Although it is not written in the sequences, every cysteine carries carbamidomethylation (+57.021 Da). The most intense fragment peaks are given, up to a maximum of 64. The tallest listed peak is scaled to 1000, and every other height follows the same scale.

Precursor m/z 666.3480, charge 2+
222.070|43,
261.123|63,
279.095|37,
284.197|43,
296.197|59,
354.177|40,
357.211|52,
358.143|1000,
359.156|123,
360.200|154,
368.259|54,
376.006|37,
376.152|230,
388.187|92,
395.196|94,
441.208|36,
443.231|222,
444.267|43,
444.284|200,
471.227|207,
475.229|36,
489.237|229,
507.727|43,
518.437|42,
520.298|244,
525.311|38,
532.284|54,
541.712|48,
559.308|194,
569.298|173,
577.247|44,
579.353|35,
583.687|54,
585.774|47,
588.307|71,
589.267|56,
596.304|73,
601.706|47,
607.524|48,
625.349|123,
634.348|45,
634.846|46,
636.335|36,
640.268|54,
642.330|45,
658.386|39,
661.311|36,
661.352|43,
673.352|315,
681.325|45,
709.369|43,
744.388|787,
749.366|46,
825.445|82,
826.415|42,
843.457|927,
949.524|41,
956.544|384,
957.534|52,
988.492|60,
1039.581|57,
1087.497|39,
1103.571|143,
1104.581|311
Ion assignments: 358.14: b3-H2O+ | 843.46: y8+ | 744.39: y7+ | 956.54: y9+ | 673.35: y6+ | 376.15: b3+ | 489.24: b4+ | 471.23: b4-H2O+ | 444.28: y4+ | 559.31: y5+ | 1103.57: y10+ | 825.45: y8-H2O+ | 588.31: b5+ | 1039.58: y10-CH4SO+ | 634.85: precursor-CH4SO++ iso1 | 634.35: precursor-CH4SO++ | 284.20: internal-IVA
Match: EVM[+15.9949]IVANDPTVK
Match probability: 99%
Bond coverage: 7 of 11
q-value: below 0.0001
Protein: Methylcrotonyl-CoA carboxylase carboxyl transferase subunit (CCNA_02252, A0A0H3CBL1)
Location: 102-113
Precursor neutral mass: 1330.681 Da
Order not shown by the fragments: E1-V2, P9-K12

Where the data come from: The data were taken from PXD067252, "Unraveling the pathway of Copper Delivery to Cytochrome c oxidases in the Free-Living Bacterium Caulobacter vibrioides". Taxonomy: Caulobacter vibrioides NA1000. Experimental condition: strain: NA1000; material: whole cells. The digestion used trypsin. Acquisition instrument: timsTOF Pro.